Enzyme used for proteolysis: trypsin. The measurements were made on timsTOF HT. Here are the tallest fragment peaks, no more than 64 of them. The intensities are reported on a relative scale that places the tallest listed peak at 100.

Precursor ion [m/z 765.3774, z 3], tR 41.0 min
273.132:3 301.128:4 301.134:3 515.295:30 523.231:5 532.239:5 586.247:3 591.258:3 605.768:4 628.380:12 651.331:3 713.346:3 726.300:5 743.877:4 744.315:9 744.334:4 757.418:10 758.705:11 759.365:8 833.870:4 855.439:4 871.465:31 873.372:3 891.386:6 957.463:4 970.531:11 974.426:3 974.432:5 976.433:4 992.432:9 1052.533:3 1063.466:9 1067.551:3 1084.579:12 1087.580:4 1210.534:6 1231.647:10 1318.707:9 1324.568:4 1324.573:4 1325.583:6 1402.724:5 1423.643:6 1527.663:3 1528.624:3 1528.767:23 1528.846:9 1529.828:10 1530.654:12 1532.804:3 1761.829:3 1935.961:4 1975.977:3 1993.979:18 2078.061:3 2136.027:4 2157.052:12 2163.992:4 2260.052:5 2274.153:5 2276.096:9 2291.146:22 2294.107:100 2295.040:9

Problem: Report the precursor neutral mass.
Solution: 2293.110 Da = 3 × (m/z − 1.00728).

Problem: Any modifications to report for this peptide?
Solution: No reportable modification.

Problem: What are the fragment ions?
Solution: y4 = 515.295 | y5 = 628.380 | y6 = 757.418 | y7 = 871.465 | y8 = 970.531 | y9 = 1084.579 | y10 = 1231.647 | y18 = 1993.979 | y19 = 2157.052 | b2 = 301.128 | b5 = 586.247 | b7 = 744.315 | b8 = 891.386 | b9 = 992.432 | b10 = 1063.466 | b10++ = 532.239 | b11 = 1210.534 | b11++ = 605.768 | b12 = 1324.573 | b13 = 1423.643 | b15++ = 833.870 | y9-NH3 = 1067.551 | y13-H2O = 1532.804 | y18-H2O = 1975.977 | b7-H2O = 726.300 | b8-H2O = 873.372 | b9-H2O = 974.426 | b10-H2O++ = 523.231 | b16-H2O = 1761.829 | a2 = 273.132 | precursor-H2O+++ = 759.365 | precursor = 2294.107 | b12 13C = 1325.583

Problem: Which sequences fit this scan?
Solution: HYGPMGTFTAFNVNEIPKDR
Probability correct: 99%

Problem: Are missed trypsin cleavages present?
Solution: It contains 1, located after K18.

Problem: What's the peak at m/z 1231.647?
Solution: m/z: 1231.647 | Ion: y10 | Description: the last 10 residues (FNVNEIPKDR), charge 1+

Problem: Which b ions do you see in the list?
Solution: b2, b5, b7, b8, b9, b10, b11, b12, b13 and b15.

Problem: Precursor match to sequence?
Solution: Computed m/z 765.3723, giving +6.7 ppm error.